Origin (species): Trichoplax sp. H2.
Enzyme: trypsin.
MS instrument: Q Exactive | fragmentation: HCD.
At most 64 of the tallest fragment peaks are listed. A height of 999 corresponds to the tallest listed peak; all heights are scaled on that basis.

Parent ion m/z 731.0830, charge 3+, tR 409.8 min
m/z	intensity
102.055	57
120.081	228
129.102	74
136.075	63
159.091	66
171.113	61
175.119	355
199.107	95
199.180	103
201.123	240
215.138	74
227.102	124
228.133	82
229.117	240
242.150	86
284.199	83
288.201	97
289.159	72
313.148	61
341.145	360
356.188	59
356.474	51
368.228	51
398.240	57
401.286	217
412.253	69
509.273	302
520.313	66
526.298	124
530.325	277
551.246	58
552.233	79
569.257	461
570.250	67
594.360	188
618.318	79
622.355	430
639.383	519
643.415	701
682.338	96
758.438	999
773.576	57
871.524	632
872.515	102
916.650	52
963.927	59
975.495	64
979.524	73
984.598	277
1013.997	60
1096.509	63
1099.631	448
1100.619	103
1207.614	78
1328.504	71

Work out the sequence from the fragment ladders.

Taking the precursor at m/z 731.0830 with its charge of 3+, we get a neutral mass of 2190.227 Da.

Reading from the C-terminal end, the y series starts at water plus a proton (19.018):
y1 175.119: +156.101 = R
y2 288.201: +113.082 = L/I
y3 401.286: +113.085 = L/I
y4 530.325: +129.039 = E
y5 643.415: +113.090 = L/I
y6 758.438: +115.023 = D
y7 871.524: +113.086 = L/I
y8 984.598: +113.074 = L/I
y9 1099.631: +115.033 = D
From: last y ion; to: whole peptide (MH+); difference: 1091.60 = an unresolved gap

b series, reading in from the N-terminus, initial value a proton (1.007):
b2 171.113: +170.106 = possibly A + V, or G + L/I
b3 284.199: +113.086 = L/I
b4 412.253: +128.054 = Q
b5 526.298: +114.045 = N
b6 639.383: +113.085 = L/I
b? 979.524: +340.141 = an unresolved gap

Joining the ladders at b 979.524 and y 1099.631: 113.09 = L/I

Sequence with mass gaps: {170.106}LQNL{340.141}LDLLDLELLR. Each L may be isoleucine.

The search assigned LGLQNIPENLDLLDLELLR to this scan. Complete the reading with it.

LG weighs 170.106, for the gap of 170.106.
PEN weighs 340.138, for the gap of 340.141.
Peptide mass: 2190.226 Da (calculated).

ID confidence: 0.99
Interpreted peaks: 758.438 -> y6 | 643.415 -> y5 | 871.524 -> y7 | 639.383 -> b6 | 569.257 -> internal PENLD | 1099.631 -> y9 | 622.355 -> b6-NH3 | 341.145 -> internal PEN | 175.119 -> y1 | 509.273 -> b5-NH3 | 530.325 -> y4 | 984.598 -> y8 | 201.123 -> internal LD-CO | 229.117 -> internal LD | 401.286 -> y3 | 227.102 -> internal PE | 526.298 -> b5 | 288.201 -> y2 | 682.338 -> internal PENLDL | 199.107 -> internal PE-CO | 242.150 -> internal LQ | 284.199 -> b3 | 228.133 -> internal NI | 1207.614 -> b11 | 979.524 -> b9 | 412.253 -> b4 | 171.113 -> b2 | 102.055 -> Imm-E